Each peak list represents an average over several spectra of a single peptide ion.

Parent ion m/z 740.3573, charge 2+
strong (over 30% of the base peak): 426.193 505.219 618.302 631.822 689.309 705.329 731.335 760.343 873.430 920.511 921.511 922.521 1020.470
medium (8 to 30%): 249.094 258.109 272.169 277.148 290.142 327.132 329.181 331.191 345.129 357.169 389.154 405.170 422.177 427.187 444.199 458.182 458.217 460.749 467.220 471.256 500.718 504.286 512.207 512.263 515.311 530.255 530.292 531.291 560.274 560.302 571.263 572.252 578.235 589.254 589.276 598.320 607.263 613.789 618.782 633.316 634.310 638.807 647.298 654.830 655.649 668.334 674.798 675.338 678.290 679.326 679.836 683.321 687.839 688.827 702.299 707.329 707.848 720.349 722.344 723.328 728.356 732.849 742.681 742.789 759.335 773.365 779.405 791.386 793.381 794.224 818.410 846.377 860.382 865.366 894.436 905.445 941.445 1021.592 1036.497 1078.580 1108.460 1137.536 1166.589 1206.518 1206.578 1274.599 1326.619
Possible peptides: {"PGTSTYIAGVQDDR": "firm"}
Mods: none | Matched intensity: 27%
Assignments:
| m/z | ion |
|---|---|
| 290.142 | y2 |
| 405.170 | y3 |
| 426.193 | b5-H2O |
| 444.199 | b5 |
| 458.182 | internal-VQDD |
| 560.274 | y10-H2O++ |
| 589.254 | b6-H2O |
| 607.263 | b6 |
| 683.321 | y13-NH3++ |
| 689.309 | y6 |
| 720.349 | b7 |
| 731.335 | prec-H2O++ |
| 760.343 | y7 |
| 773.365 | b8-H2O |
| 791.386 | b8 |
| 873.430 | y8 |
| 1036.497 | y9 |
| 1137.536 | y10 |
| 1206.578 | y11-H2O |

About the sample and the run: Source organism: Zea mays. The fragments were produced by CID.